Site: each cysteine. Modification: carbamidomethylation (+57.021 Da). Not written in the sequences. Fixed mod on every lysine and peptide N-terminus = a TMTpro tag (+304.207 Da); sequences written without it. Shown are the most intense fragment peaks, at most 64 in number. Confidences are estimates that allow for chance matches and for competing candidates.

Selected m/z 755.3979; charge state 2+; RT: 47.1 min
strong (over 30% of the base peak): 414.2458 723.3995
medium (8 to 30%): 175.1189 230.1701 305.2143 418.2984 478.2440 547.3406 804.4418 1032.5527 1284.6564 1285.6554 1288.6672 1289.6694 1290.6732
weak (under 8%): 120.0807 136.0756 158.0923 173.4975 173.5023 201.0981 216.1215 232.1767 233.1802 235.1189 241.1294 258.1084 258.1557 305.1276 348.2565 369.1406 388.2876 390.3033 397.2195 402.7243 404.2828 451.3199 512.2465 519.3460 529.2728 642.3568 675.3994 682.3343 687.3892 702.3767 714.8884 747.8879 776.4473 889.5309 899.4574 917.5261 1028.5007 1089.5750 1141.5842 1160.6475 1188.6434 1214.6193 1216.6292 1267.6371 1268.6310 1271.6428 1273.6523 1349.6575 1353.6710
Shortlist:
* LEQEIDGVM[+15.9949]R (prob. 0.99)
PTMs: oxidation on M9
Elemental formula: C57[13C]7H109N15[15N]2O22S
Explained intensity: 64%
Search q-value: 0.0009
Organism: Rattus norvegicus
Peak annotations: 723.3995 (precursor-CH4SO^2), 414.2458 (y4-CH4SO), 175.1189 (y1), 478.2440 (y4), 1032.5527 (b6), 418.2984 (b1), 804.4418 (b4), 305.2143 (whole tag), 547.3406 (b2), 390.3033 (a1), 675.3994 (b3), 1089.5750 (b7), 642.3568 (y6-CH4SO), 1160.6475 (a8), 1028.5007 (y9-CH4SO), 899.4574 (y8-CH4SO), 917.5261 (b5), 305.1276 (y2-NH3), 158.0923 (y1-NH3), 1188.6434 (b8), 776.4473 (a4), 258.1557 (y2-CH4SO), 529.2728 (y5-CH4SO), 519.3460 (a2), 889.5309 (a5)

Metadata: Sample origin: Rattus norvegicus. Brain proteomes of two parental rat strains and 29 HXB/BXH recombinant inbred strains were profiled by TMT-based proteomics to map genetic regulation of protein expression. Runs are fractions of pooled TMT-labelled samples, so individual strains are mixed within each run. Peptides were generated by digestion with trypsin. The mass spectrometer used was Orbitrap Fusion, with HCD as the fragmentation method.